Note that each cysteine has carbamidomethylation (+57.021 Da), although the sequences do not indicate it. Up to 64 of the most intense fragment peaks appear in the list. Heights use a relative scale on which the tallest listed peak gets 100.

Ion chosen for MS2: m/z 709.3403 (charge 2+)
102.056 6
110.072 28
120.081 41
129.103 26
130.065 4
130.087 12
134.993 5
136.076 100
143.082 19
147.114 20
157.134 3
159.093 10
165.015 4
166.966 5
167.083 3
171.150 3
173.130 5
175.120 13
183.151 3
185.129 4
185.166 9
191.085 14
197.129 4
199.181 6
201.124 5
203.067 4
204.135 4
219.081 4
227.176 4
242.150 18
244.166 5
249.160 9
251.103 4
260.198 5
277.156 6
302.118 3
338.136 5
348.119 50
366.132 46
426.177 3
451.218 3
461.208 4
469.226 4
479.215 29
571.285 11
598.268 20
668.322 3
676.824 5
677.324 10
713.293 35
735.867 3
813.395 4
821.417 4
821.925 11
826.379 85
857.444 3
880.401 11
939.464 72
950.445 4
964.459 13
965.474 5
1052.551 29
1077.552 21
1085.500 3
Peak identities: y1 +R = 175.120, y3 +YM = 469.226, y4 +E = 598.268, y5 +D = 713.293, y6 +L = 826.379, y7 +I = 939.464, y8 +L = 1052.551, b2 +DS = 203.067, b3 +Y = 366.132, b4 +L = 479.215, b3-H2O = 348.119, b4-H2O = 461.208, a3 = 338.136, a4 = 451.218, LI-CO internal = 199.181, LI internal = 227.176, YL-CO internal = 249.160, SY internal = 251.103, YL internal = 277.156, E immonium = 102.056, Y immonium = 136.076
Best hit: DSYLILDEYMR (0.99)
Modified residues: none
Formula: C63H96N14O21S
Error: +4.6 ppm
Intensity explained: 58%
Cleavages seen: 8 of 10
From protein: S-adenosylmethionine-dependent nucleotide dehydratase RSAD2 (Rsad2, Q8CBB9)
Location: 300-310
Residues whose order the peaks leave open: D1-S2, Y9-M10

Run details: The sample is from Mus musculus. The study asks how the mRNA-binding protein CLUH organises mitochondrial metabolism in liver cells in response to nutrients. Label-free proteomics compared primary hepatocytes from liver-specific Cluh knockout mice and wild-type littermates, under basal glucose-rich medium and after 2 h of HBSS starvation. The proteins had been digested by trypsin. For these measurements the instrument was Q Exactive and fragmentation was done by HCD.